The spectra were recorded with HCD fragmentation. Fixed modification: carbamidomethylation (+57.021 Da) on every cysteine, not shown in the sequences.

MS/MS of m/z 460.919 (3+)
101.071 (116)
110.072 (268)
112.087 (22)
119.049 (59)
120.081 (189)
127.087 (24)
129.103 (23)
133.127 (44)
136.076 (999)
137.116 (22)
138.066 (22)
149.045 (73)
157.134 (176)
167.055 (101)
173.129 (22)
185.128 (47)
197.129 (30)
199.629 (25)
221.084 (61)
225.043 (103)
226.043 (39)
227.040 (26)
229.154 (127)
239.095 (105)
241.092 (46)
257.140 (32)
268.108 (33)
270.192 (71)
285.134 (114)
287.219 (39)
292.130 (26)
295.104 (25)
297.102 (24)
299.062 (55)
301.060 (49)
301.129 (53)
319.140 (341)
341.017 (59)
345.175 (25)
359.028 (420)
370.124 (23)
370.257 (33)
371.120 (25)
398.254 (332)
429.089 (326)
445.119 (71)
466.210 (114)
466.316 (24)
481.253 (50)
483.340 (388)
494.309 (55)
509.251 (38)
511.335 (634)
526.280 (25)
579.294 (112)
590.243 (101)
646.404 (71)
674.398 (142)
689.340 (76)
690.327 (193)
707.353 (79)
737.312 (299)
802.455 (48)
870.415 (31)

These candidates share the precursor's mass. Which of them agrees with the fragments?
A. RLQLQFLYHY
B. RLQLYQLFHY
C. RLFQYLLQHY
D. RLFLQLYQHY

It's B: RLQLYQLFHY. Matches among the b and y ions: 6 for A, 11 for B, 2 for C and 2 for D.

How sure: 0.99
Peak identities:
imm(Y) 136.08
b_4+ 511.34
a_4+ 483.34
y_2+ 319.14
b_3+ 398.25
imm(H) 110.07
y_5-NH3+ 690.33
imm(F) 120.08
b_5+ 674.40
imm(Q) 101.07
int FH 285.13
y_3+ 466.21
y_4+ 579.29
y_5+ 707.35
a_5+ 646.40
b_2+ 270.19
b_4-NH3+ 494.31
y_2-H2O+ 301.13
b_6+ 802.46
a_3+ 370.26
int FH-CO 257.14
y_6+ 870.42
int YQ 292.13
int QLFH 526.28
b_3++ 199.63
b_2-NH3++ 127.09
imm(R-NH3) 112.09